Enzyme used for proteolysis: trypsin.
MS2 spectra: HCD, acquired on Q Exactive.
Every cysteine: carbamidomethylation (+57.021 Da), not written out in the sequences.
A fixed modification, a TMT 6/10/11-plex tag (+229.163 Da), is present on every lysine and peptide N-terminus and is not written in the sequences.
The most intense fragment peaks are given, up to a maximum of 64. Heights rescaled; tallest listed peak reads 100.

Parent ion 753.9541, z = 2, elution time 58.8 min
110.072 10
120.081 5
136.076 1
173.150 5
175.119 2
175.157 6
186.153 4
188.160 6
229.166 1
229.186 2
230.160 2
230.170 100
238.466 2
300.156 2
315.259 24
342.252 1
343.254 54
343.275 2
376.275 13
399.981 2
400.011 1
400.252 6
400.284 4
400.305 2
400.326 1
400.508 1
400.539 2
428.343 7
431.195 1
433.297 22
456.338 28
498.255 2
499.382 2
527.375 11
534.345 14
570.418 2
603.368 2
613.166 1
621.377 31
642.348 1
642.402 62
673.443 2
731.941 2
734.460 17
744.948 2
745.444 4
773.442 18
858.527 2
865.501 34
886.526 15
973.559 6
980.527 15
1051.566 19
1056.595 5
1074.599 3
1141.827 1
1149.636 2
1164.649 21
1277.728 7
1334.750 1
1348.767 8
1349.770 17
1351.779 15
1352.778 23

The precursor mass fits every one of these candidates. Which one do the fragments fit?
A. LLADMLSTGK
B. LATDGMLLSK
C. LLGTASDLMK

Best fit: A
Tally of matched b and y ions: 17 for A, 3 for B and 5 for C.

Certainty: 99%
Annotated peaks: 376.275 y_1; 433.297 y_2; 534.345 y_3; 621.377 y_4; 734.460 y_5; 865.501 y_6; 980.527 y_7; 1051.566 y_8; 1164.649 y_9; 343.254 b_1; 456.338 b_2; 527.375 b_3; 642.402 b_4; 773.442 b_5; 886.526 b_6; 973.559 b_7; 1074.599 b_8; 603.368 y_4-H2O; 1056.595 b_8-H2O; 315.259 a_1; 428.343 a_2; 499.382 a_3; 858.527 a_6; 744.948 p-H2O 2+; 745.444 p-NH3 2+; 300.156 int LAD; 431.195 int LADM; 230.170 tag ion